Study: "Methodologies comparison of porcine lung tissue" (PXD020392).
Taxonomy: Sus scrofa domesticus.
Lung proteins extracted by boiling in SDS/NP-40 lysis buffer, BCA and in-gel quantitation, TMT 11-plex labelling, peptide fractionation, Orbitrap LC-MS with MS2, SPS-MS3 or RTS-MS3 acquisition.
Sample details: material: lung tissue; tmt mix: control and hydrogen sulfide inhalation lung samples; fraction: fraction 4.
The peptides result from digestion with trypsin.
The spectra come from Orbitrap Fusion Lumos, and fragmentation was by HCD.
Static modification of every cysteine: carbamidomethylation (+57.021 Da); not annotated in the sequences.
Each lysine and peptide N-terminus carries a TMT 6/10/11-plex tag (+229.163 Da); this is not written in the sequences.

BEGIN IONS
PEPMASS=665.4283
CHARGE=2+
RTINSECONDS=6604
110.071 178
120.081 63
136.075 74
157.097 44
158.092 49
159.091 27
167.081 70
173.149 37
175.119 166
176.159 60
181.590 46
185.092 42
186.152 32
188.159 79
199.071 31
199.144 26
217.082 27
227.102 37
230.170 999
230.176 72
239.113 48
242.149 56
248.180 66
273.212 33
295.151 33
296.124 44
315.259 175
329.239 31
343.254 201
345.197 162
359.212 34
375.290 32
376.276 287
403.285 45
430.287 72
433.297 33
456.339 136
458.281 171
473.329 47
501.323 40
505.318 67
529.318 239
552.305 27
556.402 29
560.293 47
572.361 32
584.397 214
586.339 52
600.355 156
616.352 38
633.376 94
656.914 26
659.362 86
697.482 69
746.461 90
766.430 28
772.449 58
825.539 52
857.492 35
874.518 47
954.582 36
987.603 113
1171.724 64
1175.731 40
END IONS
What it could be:
1) ILQLQEK | secure, 99%
Mods: only the fixed ones
Chemical formula: C55[13C]8H110N12[15N]2O16
Theoretical neutral mass: 1328.8433 Da
Precursor error: -1.0 ppm
Explained intensity: 48%
Bond coverage: 6 of 6
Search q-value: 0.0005
Order taken from the database: none
Peaks accounted for: whole tag (230.170); a1+ (315.259); b1+ (343.254); y1+ (376.276); b2+ (456.339); y2+ (505.318); a3+ (556.402); b3+ (584.397); y3-NH3+ (616.352); y3+ (633.376); precursor-NH3++ (656.914); b4+ (697.482); y4+ (746.461); b5+ (825.539); y5-NH3+ (857.492); y5+ (874.518); b6+ (954.582); y6+ (987.603)